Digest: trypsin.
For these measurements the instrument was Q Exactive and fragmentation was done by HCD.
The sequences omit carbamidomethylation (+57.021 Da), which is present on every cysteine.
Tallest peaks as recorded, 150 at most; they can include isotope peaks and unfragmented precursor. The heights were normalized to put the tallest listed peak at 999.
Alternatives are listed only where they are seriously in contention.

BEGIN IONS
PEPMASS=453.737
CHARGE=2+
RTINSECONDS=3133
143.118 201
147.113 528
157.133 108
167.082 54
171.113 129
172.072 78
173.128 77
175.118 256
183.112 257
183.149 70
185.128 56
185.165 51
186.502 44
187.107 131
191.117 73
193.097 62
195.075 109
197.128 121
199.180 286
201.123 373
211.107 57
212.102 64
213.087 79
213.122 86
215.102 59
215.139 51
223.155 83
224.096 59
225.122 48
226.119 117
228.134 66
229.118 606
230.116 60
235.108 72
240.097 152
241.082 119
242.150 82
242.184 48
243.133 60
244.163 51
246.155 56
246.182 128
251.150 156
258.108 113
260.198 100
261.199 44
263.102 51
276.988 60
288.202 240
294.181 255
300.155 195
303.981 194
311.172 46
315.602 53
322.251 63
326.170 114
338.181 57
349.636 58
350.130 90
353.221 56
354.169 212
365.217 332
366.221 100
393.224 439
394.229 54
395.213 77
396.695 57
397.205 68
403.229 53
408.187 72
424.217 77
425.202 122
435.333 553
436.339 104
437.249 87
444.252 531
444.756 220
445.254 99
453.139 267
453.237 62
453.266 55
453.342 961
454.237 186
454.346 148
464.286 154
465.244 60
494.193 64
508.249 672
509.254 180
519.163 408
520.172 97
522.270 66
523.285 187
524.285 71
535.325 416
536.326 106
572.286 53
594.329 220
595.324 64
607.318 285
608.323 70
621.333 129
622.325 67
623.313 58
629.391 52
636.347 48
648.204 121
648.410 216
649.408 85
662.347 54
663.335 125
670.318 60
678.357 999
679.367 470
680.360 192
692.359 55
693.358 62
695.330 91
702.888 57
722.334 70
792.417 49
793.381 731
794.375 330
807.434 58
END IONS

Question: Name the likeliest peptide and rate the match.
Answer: LDAVDFAR - high, 99%

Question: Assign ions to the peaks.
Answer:
y6 678.357
y7 793.381
y4 508.249
b2 229.118
y3 393.224
a2 201.123
y5 607.318
y1 175.118
b3 300.155
y4 M+1 509.254
y5 M+1 608.323
b2-H2O 211.107
y2 246.155
y3 M+1 394.229
Probably mixed in: QEIAVAFK (2+, m/z 453.26): y1 147.113, b2 258.108, y2 294.181, y3 365.217, y4 464.286, y5 535.325, y6 648.410